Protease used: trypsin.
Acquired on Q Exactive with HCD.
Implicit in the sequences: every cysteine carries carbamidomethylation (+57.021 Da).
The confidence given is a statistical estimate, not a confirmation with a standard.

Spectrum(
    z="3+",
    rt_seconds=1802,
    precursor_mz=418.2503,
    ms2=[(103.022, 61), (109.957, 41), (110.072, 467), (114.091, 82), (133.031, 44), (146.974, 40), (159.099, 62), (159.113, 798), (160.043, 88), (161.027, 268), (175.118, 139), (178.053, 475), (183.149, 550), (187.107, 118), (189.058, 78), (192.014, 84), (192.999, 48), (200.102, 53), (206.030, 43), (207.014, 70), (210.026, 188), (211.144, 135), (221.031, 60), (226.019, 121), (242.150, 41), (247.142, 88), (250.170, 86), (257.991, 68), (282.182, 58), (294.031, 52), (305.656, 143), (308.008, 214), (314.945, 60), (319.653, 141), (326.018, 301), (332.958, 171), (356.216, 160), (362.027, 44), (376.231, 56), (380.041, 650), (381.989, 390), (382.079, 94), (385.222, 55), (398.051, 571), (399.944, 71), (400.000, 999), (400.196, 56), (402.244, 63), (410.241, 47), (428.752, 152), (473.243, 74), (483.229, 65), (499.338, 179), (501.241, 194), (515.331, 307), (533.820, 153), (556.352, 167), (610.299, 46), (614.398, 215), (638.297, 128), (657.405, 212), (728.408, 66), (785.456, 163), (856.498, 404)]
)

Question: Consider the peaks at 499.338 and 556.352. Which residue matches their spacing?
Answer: For a gap of 57.014, the match is glycine (G), with residue mass 57.021.

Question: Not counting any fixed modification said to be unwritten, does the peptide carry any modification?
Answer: None.

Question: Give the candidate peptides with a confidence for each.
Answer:
#1 SVPIAQTGPVRK (0.99)

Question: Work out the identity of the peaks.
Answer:
a2 159.11
b2 187.11
y4²⁺ 250.17
PIA internal 282.18
y10³⁺ 356.22
PIAQ internal 410.24
y8²⁺ 428.75
y4 499.34
y10²⁺ 533.82
y5 556.35
y6 657.41
y7 785.46
y8 856.50
Apparently also in the isolation window: RADGTHVINLR, 3+, precursor 417.90. Ions: y1 175.12, b4 400.20, y3 402.24, b5 501.24, y4 515.33, y5 614.40, b6 638.30